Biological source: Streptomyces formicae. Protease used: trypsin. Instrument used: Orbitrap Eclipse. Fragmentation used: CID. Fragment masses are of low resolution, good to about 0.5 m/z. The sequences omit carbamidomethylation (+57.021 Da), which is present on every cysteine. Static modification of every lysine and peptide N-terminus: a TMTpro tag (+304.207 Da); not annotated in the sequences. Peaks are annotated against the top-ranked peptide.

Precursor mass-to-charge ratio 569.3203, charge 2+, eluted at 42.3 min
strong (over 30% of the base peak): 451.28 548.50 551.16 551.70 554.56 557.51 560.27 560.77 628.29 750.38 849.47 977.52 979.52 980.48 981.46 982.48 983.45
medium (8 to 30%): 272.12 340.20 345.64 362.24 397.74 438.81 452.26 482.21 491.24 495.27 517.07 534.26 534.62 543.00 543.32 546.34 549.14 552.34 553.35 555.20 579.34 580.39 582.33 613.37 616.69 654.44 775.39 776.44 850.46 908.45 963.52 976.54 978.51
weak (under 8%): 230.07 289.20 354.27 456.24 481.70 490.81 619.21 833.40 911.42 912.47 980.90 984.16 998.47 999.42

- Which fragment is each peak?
  289.20 = y2 +NR, 230.07 = y4++ +AV, 613.37 = y6 +GP, 776.44 = y7 +Y, 362.24 = b1 +G, 582.33 = b3 +YG, 750.38 = b5 +PA, 849.47 = b6 +V, 963.52 = b7 +N, 272.12 = y2-NH3, 554.56 = a3, 560.27 = prec-H2O++, 850.46 = b6 isotope

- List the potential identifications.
  GYGPAVNR
Reliability: 99%

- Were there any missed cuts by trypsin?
  No, none.

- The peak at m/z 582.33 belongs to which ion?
  m/z 582.33: b3, the first 3 residues (GYG), charge 1+.